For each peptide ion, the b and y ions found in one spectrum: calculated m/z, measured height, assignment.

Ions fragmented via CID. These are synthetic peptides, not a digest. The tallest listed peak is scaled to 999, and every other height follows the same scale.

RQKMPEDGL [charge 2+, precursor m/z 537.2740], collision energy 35
189.123 15 y2
285.167 31 b2
304.150 15 y3
385.703 169 b6²⁺
395.194 15 y7²⁺
413.262 108 b3
443.216 999 b7²⁺
471.727 169 b8²⁺
530.246 292 y5
544.302 184 b4
641.355 15 b5
661.286 61 y6
770.398 92 b6
885.425 15 b7

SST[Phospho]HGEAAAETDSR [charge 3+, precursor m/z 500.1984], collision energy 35
175.119 40 y1
239.616 20 y4²⁺
247.076 10 b4²⁺
262.151 280 y2
275.586 10 b5²⁺
304.138 80 y5²⁺
339.656 230 y6²⁺
356.085 10 b3
375.626 170 b7²⁺
377.178 290 y3
411.145 919 b8²⁺
446.663 999 b9²⁺
475.215 130 y9²⁺
478.226 829 y4
503.725 10 y10²⁺
511.185 460 b10²⁺
550.166 10 b5
561.709 330 b11²⁺
572.255 40 y11²⁺
607.268 659 y5
619.222 160 b12²⁺
662.738 50 b13²⁺
678.305 340 y6
679.208 260 b6
706.278 20 y13²⁺
749.342 40 y7
750.245 230 b7
820.380 20 y8
821.283 320 b8
892.320 150 b9
1021.362 10 b10

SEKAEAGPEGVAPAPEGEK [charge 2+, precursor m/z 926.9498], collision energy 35
333.177 60 y3
345.177 20 b3
416.214 110 b4
462.219 10 y4
528.254 20 b11²⁺
542.269 20 y11²⁺
545.257 160 b5
559.272 500 y5
590.796 10 y12²⁺
612.299 20 b13²⁺
616.294 240 b6
630.309 70 y6
654.825 50 y14²⁺
673.315 130 b7
727.362 999 y7
760.865 10 b16²⁺
789.376 10 b17²⁺
798.399 799 y8
818.912 509 y17²⁺
853.897 70 b18²⁺
883.434 70 y18²⁺
897.468 100 y9
899.411 220 b9
954.489 300 y10
956.432 70 b10
1055.500 440 b11
1083.532 30 y11
1126.537 509 b12
1180.584 539 y12
1223.590 30 b13
1237.606 749 y13
1294.627 420 b14
1308.643 470 y14
1437.686 150 y15
1508.723 130 y16
1520.723 100 b16
1706.787 30 b18

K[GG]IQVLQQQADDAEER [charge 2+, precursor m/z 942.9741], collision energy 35
304.162 150 y2
356.229 160 b2
433.204 110 y3
467.199 70 y8²⁺
484.288 230 b3
504.241 380 y4
583.356 350 b4
595.258 30 y10²⁺
619.268 509 y5
633.844 20 b10²⁺
651.800 110 y11²⁺
691.357 40 b11²⁺
696.440 559 b5
734.295 360 y6
765.363 70 y13²⁺
791.397 10 b13²⁺
805.332 579 y7
821.905 20 y14²⁺
824.499 420 b6
855.918 10 b14²⁺
933.391 220 y8
952.557 100 b7
1061.449 519 y9
1080.616 240 b8
1151.653 180 b9
1189.508 819 y10
1266.680 250 b10
1302.592 999 y11
1381.707 230 b11
1401.661 480 y12
1452.744 100 b12
1529.719 539 y13
1581.787 110 b13
1642.803 20 y14
1710.829 90 b14

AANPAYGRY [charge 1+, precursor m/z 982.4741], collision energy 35
338.182 35 y2
354.177 35 b4
395.204 71 y3
425.214 106 b5
558.267 94 y4
588.278 223 b6
629.304 59 y5
645.299 94 b7
726.357 752 y6
801.400 999 b8
840.400 118 y7
911.437 47 y8

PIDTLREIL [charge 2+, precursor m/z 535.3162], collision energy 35
211.144 140 b2
245.186 50 y2
326.171 140 b3
348.706 20 b6²⁺
413.227 270 b7²⁺
427.219 80 b4
469.769 999 b8²⁺
486.790 50 y8²⁺
530.330 60 y4
643.414 90 y5
696.404 30 b6
744.461 100 y6
825.446 160 b7
859.488 559 y7
938.531 120 b8
972.572 50 y8

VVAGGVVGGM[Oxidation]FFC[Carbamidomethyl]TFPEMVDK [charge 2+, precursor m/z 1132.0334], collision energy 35
361.208 30 y3
384.224 50 b5
483.293 130 b6
492.249 70 y4
582.361 130 b7
621.291 30 y5
639.382 70 b8
696.404 30 b9
718.344 999 y6
841.357 30 y14²⁺
843.439 70 b10
865.412 260 y7
890.891 120 y15²⁺
940.425 30 y16²⁺
966.460 150 y8
968.936 80 y17²⁺
990.508 120 b11
997.446 280 y18²⁺
1032.965 370 y19²⁺
1082.499 40 y20²⁺
1137.576 20 b12
1273.559 200 y10
1297.607 80 b13
1398.654 130 b14
1420.628 220 y11
1545.723 649 b15
1567.663 90 y12
1624.684 250 y13
1642.776 10 b16
1681.706 899 y14
1771.818 50 b17
1780.774 370 y15
1879.843 30 y16
1902.859 70 b18

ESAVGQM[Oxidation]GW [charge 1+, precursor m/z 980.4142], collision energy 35
387.187 20 b4
409.154 390 y3
444.209 10 b5
537.213 140 y4
572.267 150 b6
594.234 999 y5
693.302 799 y6
719.303 250 b7
764.340 579 y7
776.324 180 b8
851.372 30 y8